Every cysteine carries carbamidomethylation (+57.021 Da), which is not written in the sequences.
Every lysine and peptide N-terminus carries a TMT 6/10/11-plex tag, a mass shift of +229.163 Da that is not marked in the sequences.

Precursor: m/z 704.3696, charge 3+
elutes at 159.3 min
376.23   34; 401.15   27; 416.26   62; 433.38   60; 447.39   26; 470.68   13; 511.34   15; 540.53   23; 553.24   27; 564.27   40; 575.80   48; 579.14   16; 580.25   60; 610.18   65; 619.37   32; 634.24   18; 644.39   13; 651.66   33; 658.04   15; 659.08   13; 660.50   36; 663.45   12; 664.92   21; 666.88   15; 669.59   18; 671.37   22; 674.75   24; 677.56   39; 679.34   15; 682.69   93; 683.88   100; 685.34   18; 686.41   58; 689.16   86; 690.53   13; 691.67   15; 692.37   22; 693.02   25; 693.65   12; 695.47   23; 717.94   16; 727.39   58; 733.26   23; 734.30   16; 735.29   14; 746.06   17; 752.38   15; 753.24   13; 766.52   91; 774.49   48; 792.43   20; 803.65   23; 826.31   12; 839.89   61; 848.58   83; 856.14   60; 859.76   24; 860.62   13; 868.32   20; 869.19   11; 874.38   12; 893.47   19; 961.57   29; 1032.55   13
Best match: ADPGHWWASFFFGK, probability 99%
Elemental formula: C99[13C]8H141N21[15N]2O22
Monoisotopic mass: 2110.0831 Da
Precursor mass error: +1.8 ppm
Intensity explained: 38%
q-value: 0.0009
Organism: Homo sapiens
Fragment matches: y1 376.23; y2 433.38; y3 580.25; y4 727.39; y5 874.38; y6 961.57; y7 1032.55; y12^2 848.58; b2 416.26; b6 893.47; b6^2 447.39; b7^2 540.53; b8^2 575.80; b9^2 619.37; b10^2 693.02; b11^2 766.52; b12^2 839.89; b13^2 868.32; a5 679.34

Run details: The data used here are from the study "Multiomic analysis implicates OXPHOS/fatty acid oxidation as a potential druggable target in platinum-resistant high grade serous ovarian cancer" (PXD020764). The specimen is from Homo sapiens. The sample: material: cells; health: high grade serous ovarian cancer; extract: acetyl-lysine peptide enrichment (acetylome); multiplexed conditions: cell line pairs (platinum-sensitive and resistant), carboplatin 8 h, 24 h or vehicle, plus bridge channel. Digestion: trypsin. Instrument: Orbitrap Fusion; fragmentation: CID. MS2 resolution: low (0.5 m/z tolerance).